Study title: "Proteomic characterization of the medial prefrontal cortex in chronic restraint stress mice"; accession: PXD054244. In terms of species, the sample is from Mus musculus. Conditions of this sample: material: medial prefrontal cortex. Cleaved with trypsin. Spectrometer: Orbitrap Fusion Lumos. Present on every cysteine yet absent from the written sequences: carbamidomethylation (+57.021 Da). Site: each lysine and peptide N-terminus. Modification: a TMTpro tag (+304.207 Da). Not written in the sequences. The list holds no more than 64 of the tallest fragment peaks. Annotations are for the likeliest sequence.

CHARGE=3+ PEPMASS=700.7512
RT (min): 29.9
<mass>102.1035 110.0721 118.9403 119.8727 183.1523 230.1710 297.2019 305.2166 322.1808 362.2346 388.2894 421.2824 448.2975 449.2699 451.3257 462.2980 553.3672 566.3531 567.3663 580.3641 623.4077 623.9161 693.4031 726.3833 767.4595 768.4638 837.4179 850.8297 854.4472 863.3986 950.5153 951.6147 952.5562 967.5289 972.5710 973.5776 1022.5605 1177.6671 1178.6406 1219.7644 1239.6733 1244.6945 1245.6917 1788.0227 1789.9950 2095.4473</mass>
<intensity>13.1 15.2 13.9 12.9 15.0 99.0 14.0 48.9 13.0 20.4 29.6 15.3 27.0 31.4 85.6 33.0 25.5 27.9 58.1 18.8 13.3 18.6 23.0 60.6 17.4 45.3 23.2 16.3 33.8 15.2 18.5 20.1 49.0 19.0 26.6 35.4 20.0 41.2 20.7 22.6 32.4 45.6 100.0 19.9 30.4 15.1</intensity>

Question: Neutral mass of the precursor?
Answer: 2099.232 Da, from (m/z − 1.00728) × 3.

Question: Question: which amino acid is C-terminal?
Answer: K, lysine.

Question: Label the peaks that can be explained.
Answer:
y1+: 451.3257
y2+: 566.3531
y3+: 726.3833
y4+: 854.4472
y5+: 967.5289
y7+: 1177.6671
b1+: 362.2346
b3++: 462.2980
b5++: 567.3663
b6++: 623.9161
y4-NH3+: 837.4179
tag ion: 305.2166

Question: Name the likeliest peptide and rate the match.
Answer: GKEPLLQCDK [confident, 99%]

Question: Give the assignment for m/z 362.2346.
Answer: The peak at m/z 362.2346 is assigned to b1+, which represents the first residue (G), charge 1+.

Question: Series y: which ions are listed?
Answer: y1, y2, y3, y4, y5 and y7.